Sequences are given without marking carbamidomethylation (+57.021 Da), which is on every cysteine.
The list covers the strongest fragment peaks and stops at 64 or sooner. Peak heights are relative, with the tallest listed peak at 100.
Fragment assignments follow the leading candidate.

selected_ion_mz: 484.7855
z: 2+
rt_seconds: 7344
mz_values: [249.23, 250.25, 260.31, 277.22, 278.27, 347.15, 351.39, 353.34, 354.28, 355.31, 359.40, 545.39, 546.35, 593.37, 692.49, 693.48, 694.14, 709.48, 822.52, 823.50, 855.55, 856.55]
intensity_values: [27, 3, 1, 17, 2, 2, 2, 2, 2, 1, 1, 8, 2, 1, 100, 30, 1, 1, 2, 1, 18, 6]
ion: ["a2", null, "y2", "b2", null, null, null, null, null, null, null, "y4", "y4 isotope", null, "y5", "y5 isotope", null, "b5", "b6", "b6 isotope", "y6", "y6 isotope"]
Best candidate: IYFWVLK, 0.99
PTMs: none
Formula: C52H73N9O9
Calculated mass: 967.5531 Da
Precursor error: +3.4 ppm
Share of listed intensity explained: 93%
Measured neutral mass: 967.556 Da
Residues whose order the peaks leave open: W4-V5

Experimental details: Sample conditions: organism: Bdellovibrio bacteriovorus; material: cells; extract: sucrose gradient top fraction (soluble cytosolic proteins); method: LTQ Orbitrap Velos, CID, 120 min stepped gradient. The peptides come from proteins digested with trypsin. The spectra were recorded with CID fragmentation. The fragment scans are low resolution (about ±0.5 m/z).